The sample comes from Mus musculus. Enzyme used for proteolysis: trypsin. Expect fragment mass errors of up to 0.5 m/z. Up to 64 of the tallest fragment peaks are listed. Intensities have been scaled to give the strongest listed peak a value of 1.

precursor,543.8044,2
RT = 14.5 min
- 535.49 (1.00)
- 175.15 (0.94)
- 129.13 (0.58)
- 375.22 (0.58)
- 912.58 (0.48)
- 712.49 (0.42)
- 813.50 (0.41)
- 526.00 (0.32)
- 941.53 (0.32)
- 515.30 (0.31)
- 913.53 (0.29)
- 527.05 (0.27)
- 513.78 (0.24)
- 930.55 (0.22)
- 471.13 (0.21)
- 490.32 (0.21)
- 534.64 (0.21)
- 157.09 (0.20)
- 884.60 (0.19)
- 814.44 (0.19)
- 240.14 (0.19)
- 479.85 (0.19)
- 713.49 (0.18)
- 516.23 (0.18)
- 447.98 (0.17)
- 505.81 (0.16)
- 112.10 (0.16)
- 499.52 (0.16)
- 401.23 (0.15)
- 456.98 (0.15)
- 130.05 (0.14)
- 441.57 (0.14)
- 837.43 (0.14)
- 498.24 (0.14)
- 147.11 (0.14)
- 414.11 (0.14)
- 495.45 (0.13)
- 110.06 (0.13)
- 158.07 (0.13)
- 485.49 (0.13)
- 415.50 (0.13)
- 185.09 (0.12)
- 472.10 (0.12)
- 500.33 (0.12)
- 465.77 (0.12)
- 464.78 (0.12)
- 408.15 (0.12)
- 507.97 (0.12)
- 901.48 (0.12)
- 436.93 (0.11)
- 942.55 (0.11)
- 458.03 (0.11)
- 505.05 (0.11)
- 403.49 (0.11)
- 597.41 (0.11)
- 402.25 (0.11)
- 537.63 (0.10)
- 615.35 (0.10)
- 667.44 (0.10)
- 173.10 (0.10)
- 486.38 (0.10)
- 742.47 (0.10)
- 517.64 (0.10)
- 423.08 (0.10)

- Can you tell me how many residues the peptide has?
  Residues: 9.

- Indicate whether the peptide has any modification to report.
  No reportable modification.

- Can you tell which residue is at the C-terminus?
  Residue: arginine (R).

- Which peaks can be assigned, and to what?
  175.15 (y1) | 375.22 (y3) | 490.32 (y4) | 479.85 (y8^2) | 597.41 (b5) | 712.49 (b6) | 912.58 (b8) | 742.47 (y6-17) | 813.50 (y7-17) | 941.53 (y8-17) | 240.14 (b2-17) | 884.60 (a8) | 713.49 (b6 iso1) | 814.44 (y7-17 iso1) | 913.53 (b8 iso1) | 942.55 (y8-17 iso1)

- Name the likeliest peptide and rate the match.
  KQAIRDAER (0.99)

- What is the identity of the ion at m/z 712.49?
  The signal at m/z 712.49 corresponds to b6, namely the first 6 residues (KQAIRD), charge 1+.

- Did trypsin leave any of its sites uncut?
  After K1 and R5; 2 in total.